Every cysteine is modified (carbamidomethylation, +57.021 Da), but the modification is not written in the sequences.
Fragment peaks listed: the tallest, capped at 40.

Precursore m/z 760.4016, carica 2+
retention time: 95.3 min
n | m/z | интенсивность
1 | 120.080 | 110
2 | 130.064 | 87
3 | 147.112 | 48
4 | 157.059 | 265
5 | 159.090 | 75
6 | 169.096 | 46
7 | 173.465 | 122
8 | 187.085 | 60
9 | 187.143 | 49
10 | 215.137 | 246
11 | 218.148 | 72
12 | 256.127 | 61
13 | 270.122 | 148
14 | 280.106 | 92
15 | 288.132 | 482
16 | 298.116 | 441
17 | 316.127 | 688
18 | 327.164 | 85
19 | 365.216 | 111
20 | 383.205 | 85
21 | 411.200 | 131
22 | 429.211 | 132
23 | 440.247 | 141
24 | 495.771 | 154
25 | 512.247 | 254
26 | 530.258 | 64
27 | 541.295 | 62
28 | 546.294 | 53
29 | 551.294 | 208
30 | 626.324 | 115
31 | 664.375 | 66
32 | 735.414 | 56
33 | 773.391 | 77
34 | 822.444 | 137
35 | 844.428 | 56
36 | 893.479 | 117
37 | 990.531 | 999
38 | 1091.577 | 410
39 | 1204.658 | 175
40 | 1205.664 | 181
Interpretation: EWITPASALWFAK [firm]
Intensity explained: 85%; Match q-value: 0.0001; Protein match: Carboxypeptidase A1 (ROHU_007428, A0A498NWE3); Residues: 180-192; Organism: Labeo rohita; Observed mass: 1518.789 Da
Peak annotations: 147.112 -> y1+, 218.148 -> y2+, 365.216 -> y3+, 551.294 -> y4+, 664.375 -> y5+, 735.414 -> y6+, 822.444 -> y7+, 893.479 -> y8+, 990.531 -> y9+, 495.771 -> y9++, 1091.577 -> y10+, 546.294 -> y10++, 1204.658 -> y11+, 316.127 -> b2+, 429.211 -> b3+, 530.258 -> b4+, 298.116 -> b2-H2O+, 411.200 -> b3-H2O+, 512.247 -> b4-H2O+, 288.132 -> a2+, 169.096 -> internal-PA, 187.143 -> internal-IT-CO, 215.137 -> internal-IT, 256.127 -> internal-PAS, 327.164 -> internal-PASA, 440.247 -> internal-PASAL, 626.324 -> internal-PASALW, 120.080 -> imm(F), 159.090 -> imm(W), 1205.664 -> y11+ iso1

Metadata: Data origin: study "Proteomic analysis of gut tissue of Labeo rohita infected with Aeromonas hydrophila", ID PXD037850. The biological source of the sample is Labeo rohita. Sample conditions: material: intestine tissue; treatment: vehicle (PBS injection); time: 48 hours post infection. Protease: trypsin. Peptides were fragmented with HCD and the spectra were recorded on Orbitrap Fusion.